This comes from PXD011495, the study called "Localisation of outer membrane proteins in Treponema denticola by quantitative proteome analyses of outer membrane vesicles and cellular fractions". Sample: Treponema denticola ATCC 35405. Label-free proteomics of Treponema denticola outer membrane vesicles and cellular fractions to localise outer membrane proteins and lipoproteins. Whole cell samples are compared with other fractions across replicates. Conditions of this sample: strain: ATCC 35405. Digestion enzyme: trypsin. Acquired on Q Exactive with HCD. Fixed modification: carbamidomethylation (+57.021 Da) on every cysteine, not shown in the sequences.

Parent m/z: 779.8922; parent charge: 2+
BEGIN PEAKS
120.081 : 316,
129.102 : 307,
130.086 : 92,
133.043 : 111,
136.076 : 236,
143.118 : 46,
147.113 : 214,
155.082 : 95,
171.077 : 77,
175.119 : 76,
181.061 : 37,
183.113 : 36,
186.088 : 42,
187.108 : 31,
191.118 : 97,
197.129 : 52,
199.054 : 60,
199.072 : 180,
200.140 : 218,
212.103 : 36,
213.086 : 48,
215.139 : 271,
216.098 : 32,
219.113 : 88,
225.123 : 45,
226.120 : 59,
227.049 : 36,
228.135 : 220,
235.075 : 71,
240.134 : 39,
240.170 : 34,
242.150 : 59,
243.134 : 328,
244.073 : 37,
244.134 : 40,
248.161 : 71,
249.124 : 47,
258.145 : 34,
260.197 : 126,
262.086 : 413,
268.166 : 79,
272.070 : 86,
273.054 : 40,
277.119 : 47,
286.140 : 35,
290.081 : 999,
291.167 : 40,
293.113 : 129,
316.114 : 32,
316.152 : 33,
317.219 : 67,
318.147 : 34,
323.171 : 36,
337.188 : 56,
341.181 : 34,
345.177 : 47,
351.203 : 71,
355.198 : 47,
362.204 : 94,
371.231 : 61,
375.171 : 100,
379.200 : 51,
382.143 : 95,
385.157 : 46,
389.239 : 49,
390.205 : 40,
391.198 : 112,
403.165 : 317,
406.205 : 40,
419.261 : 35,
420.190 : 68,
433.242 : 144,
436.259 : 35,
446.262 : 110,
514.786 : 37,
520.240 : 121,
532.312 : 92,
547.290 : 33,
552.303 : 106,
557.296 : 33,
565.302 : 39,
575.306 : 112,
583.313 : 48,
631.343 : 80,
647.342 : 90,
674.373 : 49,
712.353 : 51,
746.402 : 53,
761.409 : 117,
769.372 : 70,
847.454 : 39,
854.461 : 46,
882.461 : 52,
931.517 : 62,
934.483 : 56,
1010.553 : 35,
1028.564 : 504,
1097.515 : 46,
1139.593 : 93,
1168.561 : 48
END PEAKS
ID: CEIQPGLSVEEGIK
Probability: 99%
Theoretical neutral mass: 1557.7709 Da | Error: -0.6 ppm | Backbone bonds with an ion: 11 of 13 | From protein: Lipoprotein (TDE_1693, Q73M18) | Position in protein: 127-140 | Taxon: Treponema denticola | Precursor neutral mass: 1557.770 Da | Stretches of unproven order: C1-E2, G6-L7
Fragment ions:
ion	m/z
b2	290.081
y10	1028.564
a2	262.086
b3	403.165
y1-H2O	129.102
y1	147.113
y2	260.197
y7	761.409
y5	575.306
a1	133.043
y4	446.262
a3	375.171
y11-NH3	1139.593
y1-NH3	130.086
b2-H2O	272.070
internal-PGL	268.166
y3	317.219
y9	931.517
y6	674.373
internal-PGLSVE	583.313
internal-PGLS	355.198
b3-H2O	385.157
internal-GLS-H2O	240.134
y10++	514.786
y10-H2O	1010.553
internal-GLS	258.145
internal-SVE	316.152
y5-H2O	557.296
internal-EEG	316.114